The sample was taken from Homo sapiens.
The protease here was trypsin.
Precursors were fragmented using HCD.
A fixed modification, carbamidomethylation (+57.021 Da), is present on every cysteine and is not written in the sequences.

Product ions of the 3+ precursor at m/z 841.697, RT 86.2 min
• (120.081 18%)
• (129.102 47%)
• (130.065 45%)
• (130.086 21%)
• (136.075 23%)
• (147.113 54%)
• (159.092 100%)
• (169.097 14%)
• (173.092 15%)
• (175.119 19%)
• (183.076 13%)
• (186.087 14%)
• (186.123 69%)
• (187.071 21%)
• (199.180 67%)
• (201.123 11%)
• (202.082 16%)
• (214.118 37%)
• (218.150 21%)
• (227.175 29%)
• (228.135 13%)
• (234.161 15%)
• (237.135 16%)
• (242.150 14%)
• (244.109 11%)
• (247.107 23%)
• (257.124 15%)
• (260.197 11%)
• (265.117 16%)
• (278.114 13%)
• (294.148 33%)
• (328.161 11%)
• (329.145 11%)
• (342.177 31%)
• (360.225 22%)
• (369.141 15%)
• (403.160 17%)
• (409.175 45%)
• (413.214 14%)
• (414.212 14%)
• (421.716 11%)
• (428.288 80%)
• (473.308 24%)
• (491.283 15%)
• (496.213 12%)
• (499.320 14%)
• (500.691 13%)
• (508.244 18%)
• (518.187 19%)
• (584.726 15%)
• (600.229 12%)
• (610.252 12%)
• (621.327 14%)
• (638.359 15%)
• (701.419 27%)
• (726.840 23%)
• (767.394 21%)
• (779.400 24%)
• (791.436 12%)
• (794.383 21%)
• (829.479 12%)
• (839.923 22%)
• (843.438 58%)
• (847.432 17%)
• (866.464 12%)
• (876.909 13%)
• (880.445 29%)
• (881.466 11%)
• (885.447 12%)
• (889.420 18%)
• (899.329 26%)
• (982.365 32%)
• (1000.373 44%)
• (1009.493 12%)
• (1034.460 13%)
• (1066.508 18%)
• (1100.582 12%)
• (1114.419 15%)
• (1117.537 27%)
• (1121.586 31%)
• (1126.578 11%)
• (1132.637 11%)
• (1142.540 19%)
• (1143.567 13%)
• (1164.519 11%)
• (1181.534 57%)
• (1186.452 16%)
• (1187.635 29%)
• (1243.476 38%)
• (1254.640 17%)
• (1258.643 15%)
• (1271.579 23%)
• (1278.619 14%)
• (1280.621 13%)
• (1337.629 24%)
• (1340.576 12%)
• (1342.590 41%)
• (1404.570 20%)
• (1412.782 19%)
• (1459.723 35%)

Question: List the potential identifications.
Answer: {"HTQENCETWGVN[+0.9840]GETGTLVDM[+15.9949]K": "almost certain, 99%"}

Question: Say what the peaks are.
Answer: y1-H2O = 129.102 | y1-NH3 = 130.086 | y1 = 147.113 | Imm-W = 159.092 | y2 = 294.148 | internal-GVN[+0.9840]G = 329.145 | y3 = 409.175 | b4 = 496.213 | b8²⁺ = 500.691 | y4 = 508.244 | b9-H2O²⁺ = 584.726 | b5 = 610.252 | y5 = 621.327 | y7 = 779.400 | y8 = 880.445 | b7 = 899.329 | b8-H2O = 982.365 | b8 = 1000.373 | y9 = 1009.493 | y10 = 1066.508 | y11-CH4SO = 1117.537 | y11-NH3 = 1164.519 | y11 = 1181.534 | b9 = 1186.452 | b10 = 1243.476 | y12 = 1280.621 | y13 = 1337.629

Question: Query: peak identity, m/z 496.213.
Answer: Ion b4 is the peak at m/z 496.213: the first 4 residues (HTQE), charge 1+.

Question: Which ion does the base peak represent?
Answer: That peak, m/z 159.092, is Imm-W: the immonium ion of tryptophan.

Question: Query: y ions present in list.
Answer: y1, y2, y3, y4, y5, y7, y8, y9, y10, y11, y12 and y13.